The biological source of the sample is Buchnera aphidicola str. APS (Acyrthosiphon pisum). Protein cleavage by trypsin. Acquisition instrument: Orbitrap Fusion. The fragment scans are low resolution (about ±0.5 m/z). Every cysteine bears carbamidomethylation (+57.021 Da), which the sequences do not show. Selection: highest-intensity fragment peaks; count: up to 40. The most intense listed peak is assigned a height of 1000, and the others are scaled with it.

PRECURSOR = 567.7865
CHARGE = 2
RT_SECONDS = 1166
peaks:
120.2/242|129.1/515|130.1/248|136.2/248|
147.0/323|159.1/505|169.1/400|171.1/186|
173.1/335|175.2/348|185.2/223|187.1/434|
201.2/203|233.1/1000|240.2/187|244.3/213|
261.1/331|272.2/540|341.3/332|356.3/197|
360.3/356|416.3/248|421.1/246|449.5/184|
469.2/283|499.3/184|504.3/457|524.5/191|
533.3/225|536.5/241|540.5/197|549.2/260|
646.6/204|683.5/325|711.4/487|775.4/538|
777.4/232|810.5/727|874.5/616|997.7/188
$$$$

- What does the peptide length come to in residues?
  The peptide is 9 residues long.

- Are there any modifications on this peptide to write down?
  Yes. To report: oxidation on M1 and oxidation on M6.

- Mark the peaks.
  175.2 y1 +R, 272.2 y2 +P, 533.3 y4 +M(ox)N, 775.4 y6 +IE, 874.5 y7 +V, 261.1 b2 +M(ox)I, 360.3 b3 +V, 120.2 a1, 233.1 a2

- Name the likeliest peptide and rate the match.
  M(ox)IVIEM(ox)NPR [very strong]

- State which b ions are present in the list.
  b2 and b3.

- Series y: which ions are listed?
  y1, y2, y4, y6 and y7.